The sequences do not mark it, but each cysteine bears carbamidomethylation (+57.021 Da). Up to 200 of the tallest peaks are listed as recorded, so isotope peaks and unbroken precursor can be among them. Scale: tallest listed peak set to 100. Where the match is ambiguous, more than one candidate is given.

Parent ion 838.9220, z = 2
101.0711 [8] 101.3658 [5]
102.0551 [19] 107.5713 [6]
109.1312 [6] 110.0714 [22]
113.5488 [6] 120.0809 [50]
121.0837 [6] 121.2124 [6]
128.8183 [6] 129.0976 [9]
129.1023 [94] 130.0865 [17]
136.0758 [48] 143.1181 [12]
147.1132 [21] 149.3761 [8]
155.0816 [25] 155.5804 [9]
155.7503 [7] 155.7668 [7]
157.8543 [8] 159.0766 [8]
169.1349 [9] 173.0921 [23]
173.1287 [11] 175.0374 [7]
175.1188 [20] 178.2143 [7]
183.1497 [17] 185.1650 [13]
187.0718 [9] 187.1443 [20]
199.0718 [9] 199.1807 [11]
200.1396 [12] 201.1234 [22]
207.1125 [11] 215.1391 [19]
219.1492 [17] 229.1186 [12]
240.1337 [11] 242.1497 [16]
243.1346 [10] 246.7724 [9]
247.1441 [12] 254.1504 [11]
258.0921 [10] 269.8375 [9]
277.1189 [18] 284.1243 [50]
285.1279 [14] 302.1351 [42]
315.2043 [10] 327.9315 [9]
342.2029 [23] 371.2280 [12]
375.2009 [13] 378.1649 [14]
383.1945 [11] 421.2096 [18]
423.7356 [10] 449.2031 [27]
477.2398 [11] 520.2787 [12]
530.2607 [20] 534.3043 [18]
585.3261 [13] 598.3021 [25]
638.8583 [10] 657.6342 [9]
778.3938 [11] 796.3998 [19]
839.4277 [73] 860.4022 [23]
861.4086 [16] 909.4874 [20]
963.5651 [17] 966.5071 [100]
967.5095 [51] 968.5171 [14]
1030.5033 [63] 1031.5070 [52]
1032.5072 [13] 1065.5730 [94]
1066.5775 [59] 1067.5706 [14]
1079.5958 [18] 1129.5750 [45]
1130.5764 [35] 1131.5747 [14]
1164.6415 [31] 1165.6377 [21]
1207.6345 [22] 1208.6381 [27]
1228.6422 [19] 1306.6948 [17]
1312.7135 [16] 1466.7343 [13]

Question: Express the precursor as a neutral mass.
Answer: 1675.829 Da. Working: subtract the proton mass 1.00728 from the m/z, then multiply by 2.

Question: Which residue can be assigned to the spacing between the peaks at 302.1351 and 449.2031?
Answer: Subtraction gives 147.0680, which matches the residue mass of phenylalanine (F) (147.0684).

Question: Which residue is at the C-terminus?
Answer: Arginine, i.e. R.

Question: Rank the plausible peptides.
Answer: ATEFVVGLFDM[Oxidation]YIR
Certainty: 0.99
Runners-up: -

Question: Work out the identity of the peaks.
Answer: 102.0551 -> imm. E | 120.0809 -> imm. F | 121.0837 -> imm. F isotope | 136.0758 -> imm. Y | 155.0816 -> b2-18 | 173.0921 -> b2 | 175.1188 -> y1 | 284.1243 -> b3-18 | 285.1279 -> b3-18 isotope | 302.1351 -> b3 | 378.1649 -> internal TEF | 421.2096 -> a4 | 449.2031 -> b4 | 477.2398 -> internal TEFV | 530.2607 -> b5-18 | 534.3043 -> y4-64 | 598.3021 -> y4 | 796.3998 -> y6-64 | 860.4022 -> y6 | 861.4086 -> y6 isotope | 909.4874 -> y7-64 | 966.5071 -> y8-64 | 967.5095 -> y8-64 isotope | 968.5171 -> y8-64 2nd isotope | 1030.5033 -> y8 | 1031.5070 -> y8 isotope | 1032.5072 -> y8 2nd isotope | 1065.5730 -> y9-64 | 1066.5775 -> y9-64 isotope | 1067.5706 -> y9-64 2nd isotope | 1129.5750 -> y9 | 1130.5764 -> y9 isotope | 1131.5747 -> y9 2nd isotope | 1164.6415 -> y10-64 | 1165.6377 -> y10-64 isotope | 1228.6422 -> y10

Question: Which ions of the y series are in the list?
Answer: y1, y4, y6, y8, y9 and y10.

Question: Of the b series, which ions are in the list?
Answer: b2, b3 and b4.

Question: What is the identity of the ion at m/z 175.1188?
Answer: m/z 175.1188 is y1: the last residue (R), charge 1+.

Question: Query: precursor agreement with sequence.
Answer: The calculated m/z equals 838.9213; accordingly, the error equals +0.9 ppm.